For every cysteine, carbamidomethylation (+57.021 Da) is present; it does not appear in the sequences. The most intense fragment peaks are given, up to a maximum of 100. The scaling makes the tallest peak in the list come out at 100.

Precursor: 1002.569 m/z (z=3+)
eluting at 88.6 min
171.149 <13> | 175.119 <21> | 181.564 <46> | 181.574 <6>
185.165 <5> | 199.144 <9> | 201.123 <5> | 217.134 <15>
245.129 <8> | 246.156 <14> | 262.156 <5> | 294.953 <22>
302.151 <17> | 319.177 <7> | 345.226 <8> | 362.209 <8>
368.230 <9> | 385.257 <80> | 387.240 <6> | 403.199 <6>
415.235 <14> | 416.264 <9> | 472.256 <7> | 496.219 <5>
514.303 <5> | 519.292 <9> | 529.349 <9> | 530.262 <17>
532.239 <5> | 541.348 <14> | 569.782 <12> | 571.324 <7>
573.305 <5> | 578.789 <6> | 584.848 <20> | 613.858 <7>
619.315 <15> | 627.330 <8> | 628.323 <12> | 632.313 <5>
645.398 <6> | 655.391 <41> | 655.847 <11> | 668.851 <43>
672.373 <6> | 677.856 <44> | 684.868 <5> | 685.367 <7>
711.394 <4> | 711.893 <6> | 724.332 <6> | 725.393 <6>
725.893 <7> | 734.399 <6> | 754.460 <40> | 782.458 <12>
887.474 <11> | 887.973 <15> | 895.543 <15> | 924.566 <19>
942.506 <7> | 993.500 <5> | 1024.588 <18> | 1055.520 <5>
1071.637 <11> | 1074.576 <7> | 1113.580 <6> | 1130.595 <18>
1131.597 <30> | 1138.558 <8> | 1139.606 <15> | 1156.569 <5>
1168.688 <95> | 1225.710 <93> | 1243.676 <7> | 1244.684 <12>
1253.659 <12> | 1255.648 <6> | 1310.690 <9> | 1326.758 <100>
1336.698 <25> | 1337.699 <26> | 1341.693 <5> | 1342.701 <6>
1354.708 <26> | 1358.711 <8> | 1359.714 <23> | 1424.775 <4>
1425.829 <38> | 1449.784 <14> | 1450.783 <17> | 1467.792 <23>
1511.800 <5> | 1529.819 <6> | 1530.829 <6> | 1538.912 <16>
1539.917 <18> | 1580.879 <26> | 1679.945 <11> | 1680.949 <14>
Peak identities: 175.119: y1 +R | 385.257: y3 +PL | 541.348: y5 +GV | 655.391: y6 +N | 754.460: y7 +V | 924.566: y8 +K[+42.0106] | 1071.637: y9 +F | 1168.688: y10 +P | 584.848: y10^2+ | 1225.710: y11 +G | 1326.758: y12 +T | 1425.829: y13 +V | 1538.912: y14 +L | 199.144: b2 +VV | 362.209: b3 +Y | 645.398: b5 +LK[+42.0106] | 782.458: b6 +H | 895.543: b7 +L | 1024.588: b8 +E | 1139.606: b9 +D | 1253.659: b10 +N | 627.330: b10^2+ | 1354.708: b11 +T | 677.856: b11^2+ | 1467.792: b12 +L | 734.399: b12^2+ | 1580.879: b13 +L | 1679.945: b14 +V | 368.230: y3-NH3 | 1336.698: b11-H2O | 668.851: b11-H2O^2+ | 1449.784: b12-H2O | 725.393: b12-H2O^2+ | 171.149: a2 | 201.123: internal VT | 217.134: internal PF-CO | 245.129: internal PF | 302.151: internal GPF | 403.199: internal TGPF | 415.235: internal PFK[+42.0106] | 472.256: internal GPFK[+42.0106] | 514.303: internal PFK[+42.0106]V | 685.367: internal PFK[+42.0106]VNG | 725.893: b12-H2O^2+ isotope | 1337.699: b11-H2O isotope | 1450.783: b12-H2O isotope | 1539.917: y14 isotope | 1680.949: b14 isotope
Match: VVYLK[+42.0106]HLEDNTLLVTGPFK[+42.0106]VNGVPLR
ID confidence: highly likely, 90%
Formula: C140H225N35O38 | Bond coverage: 21 of 25 | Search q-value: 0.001 | Organism: Saccharomyces cerevisiae | Order not shown by the fragments: L4-K5, G22-V23, P24-L25

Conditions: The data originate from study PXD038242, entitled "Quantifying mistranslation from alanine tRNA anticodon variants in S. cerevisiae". Sampled organism(s): Saccharomyces cerevisiae. The digestion used trypsin. Instrument = Orbitrap Eclipse; fragmentation = HCD.